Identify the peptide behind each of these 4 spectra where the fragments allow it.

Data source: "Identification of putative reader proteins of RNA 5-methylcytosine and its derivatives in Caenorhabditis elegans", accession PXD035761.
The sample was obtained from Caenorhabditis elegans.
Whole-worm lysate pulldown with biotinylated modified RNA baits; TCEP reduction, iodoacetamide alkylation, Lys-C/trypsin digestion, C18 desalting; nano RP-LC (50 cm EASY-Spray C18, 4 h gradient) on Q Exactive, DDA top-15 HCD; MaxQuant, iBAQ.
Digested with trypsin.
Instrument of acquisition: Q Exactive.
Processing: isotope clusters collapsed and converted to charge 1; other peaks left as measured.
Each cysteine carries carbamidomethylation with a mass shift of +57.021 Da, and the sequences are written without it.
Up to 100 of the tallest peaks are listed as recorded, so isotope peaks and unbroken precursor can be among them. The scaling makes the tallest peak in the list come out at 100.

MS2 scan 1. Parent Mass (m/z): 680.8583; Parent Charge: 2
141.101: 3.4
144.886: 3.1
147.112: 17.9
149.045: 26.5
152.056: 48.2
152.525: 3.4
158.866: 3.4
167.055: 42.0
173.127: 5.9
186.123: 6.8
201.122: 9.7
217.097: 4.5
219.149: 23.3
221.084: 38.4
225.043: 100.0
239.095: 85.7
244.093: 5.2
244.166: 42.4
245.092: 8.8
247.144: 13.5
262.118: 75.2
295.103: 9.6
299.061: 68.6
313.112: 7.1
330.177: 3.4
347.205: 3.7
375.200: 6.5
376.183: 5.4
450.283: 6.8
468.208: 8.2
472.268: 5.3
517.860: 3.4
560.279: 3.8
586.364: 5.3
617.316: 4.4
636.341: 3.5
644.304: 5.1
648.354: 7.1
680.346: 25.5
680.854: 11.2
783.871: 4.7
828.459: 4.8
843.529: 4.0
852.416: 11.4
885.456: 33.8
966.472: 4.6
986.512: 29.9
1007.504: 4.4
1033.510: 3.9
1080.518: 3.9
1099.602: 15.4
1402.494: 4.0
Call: FNLTGLNEQ[Deamidated]VPK (prob. 75%); else FNLTGLN[Deamidated]EQVPK (prob. 20%)
Protein: Casein kinase II subunit beta (kin-10, P28548)
Precursor neutral mass: 1359.702 Da
Ions assigned under the best match:
b2	262.12
y2	244.17
y8	885.46
y9	986.51
y1	147.11
y10	1099.60
precursor^2	680.85
b2-17	245.09
b3	375.20
y4	472.27
y7	828.46
a3	347.21

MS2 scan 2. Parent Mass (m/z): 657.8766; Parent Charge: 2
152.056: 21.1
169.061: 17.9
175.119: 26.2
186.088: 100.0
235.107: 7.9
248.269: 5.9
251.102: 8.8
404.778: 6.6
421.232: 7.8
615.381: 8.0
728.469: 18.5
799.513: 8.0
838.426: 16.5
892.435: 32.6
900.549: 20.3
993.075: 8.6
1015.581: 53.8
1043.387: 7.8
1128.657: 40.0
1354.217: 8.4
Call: GQIDTALVLIDR picked at isotope +1 (prob. 99%)
Modified residues: none
Theoretical neutral mass: 1312.7351 Da
Matched intensity: 69%
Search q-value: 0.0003
Protein: Cell division cycle protein 27 homolog (mat-1, Q9N593)
Precursor neutral mass: 1313.739 Da (M+1 peak)
Ions assigned:
b2	186.09
y9	1015.58
y10	1128.66
y1	175.12
y8	900.55
y6	728.47
b2-17	169.06
y5	615.38
y7	799.51

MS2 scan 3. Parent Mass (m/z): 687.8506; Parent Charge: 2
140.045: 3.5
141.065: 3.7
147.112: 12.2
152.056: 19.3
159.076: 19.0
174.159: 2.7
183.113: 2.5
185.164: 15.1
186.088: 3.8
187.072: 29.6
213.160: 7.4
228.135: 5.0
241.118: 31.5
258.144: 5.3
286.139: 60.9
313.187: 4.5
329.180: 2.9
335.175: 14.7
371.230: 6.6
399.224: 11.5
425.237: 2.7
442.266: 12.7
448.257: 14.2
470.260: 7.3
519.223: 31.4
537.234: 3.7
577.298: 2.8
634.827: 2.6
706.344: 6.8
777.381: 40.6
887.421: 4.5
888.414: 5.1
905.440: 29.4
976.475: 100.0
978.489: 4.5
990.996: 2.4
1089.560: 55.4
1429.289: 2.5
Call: N[Deamidated]AVLAQAEELGMK (prob. 98%)
Modified residues: deamidation on N1
Theoretical neutral mass: 1373.6861 Da
Matched intensity: 79%
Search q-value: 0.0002
Protein: DUF1014-domain-containing protein (CELE_Y41D4B.11, Q95Y11)
Precursor neutral mass: 1373.687 Da
Ions assigned:
y9	976.48
b3	286.14
y10	1089.56
y7	777.38
b2	187.07
y8	905.44
a2	159.08
int(VL-28)	185.16
y3	335.18
y4	448.26
a5	442.27
y1	147.11
b4	399.22
int(VL)	213.16
b5	470.26
y6	706.34
a4	371.23
a3	258.14
y8-17	888.41
y8-18	887.42
int(LAQ)	313.19
y5	577.30

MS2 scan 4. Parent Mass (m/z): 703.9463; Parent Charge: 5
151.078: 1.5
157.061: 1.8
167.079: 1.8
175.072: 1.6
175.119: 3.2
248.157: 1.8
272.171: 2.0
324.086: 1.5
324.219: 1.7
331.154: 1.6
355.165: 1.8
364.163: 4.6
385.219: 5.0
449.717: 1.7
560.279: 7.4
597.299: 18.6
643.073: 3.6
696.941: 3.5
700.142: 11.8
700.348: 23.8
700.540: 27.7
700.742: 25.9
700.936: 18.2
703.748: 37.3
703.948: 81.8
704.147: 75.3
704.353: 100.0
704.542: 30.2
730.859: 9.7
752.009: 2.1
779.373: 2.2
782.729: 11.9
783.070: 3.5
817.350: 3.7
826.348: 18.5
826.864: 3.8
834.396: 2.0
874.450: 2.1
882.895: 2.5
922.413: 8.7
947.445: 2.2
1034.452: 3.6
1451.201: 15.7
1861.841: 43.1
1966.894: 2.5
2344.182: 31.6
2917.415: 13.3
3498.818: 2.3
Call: IRDPDAPRPEGTIMNPVRGEAAHSNTNNTMPR picked at isotope +1 (prob. 60%); else something else (prob. 40%)
Precursor neutral mass: 3514.695 Da (M+1 peak)
Ions assigned:
precursor^5 3rd isotope	704.35
precursor^5 isotope	703.95
precursor^5 2nd isotope	704.15
precursor^5	703.75
b22	2344.18
precursor-18^5 isotope	700.35
b5	597.30
y27-17^2	1451.20
precursor-18^5	700.14
b3	385.22
y1	175.12
y2	272.17